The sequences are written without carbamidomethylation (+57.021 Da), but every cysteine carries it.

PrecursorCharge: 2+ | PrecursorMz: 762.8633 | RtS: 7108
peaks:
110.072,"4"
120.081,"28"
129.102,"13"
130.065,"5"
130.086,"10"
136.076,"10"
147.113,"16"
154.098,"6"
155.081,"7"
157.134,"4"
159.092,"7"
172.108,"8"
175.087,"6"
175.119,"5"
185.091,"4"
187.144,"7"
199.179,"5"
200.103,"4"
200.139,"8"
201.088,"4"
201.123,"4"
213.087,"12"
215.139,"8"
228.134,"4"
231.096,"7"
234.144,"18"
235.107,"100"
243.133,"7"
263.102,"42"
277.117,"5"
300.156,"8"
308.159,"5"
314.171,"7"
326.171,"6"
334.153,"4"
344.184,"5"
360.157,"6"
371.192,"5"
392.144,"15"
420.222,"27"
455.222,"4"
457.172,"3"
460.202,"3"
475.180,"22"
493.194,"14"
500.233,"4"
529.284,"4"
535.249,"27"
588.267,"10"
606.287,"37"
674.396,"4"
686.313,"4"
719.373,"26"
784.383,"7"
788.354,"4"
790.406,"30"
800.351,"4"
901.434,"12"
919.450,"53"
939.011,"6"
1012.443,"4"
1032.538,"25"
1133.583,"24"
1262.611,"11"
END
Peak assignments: 147.11 (y1), 234.14 (y2), 420.22 (y3), 535.25 (y4), 719.37 (y6), 790.41 (y7), 1032.54 (y9), 1133.58 (y10), 1262.61 (y11), 263.10 (b2), 392.14 (b3), 493.19 (b4), 606.29 (b5), 919.45 (b8), 129.10 (y1-H2O), 130.09 (y1-NH3), 475.18 (b4-H2O), 588.27 (b5-H2O), 788.35 (b7-H2O), 901.43 (b8-H2O), 235.11 (a2), 187.14 (internal TL-CO), 201.09 (internal EA), 213.09 (internal ET-H2O), 215.14 (internal TL), 231.10 (internal ET), 243.13 (internal LE), 277.12 (internal FE), 300.16 (internal LAD), 314.17 (internal LEA), 326.17 (internal ETL-H2O), 344.18 (internal ETL), 371.19 (internal ALAD), 120.08 (immonium F), 159.09 (immonium W)
Sequences that fit: {"DFETLEALADWSK": "99%"}
PTMs: none; Elemental formula: C69H101N15O24; Mass error: -1.5 ppm; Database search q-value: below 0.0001; Source protein: Glycosyltransferase (BATR1942_14760, A0ABM5M178); Protein positions: 350-362; Species: Bacillus atrophaeus; Neutral mass: 1523.712 Da; Order not shown by the fragments: D1-F2

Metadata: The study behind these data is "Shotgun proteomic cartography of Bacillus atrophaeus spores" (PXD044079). Taxon: Bacillus atrophaeus ATCC 9372. Recorded for this sample: strain: ATCC 9372; material: spores; extract: SDS-PAGE single band, trypsin digest. Proteolysis: trypsin. Mass spectrometer: Q Exactive HF.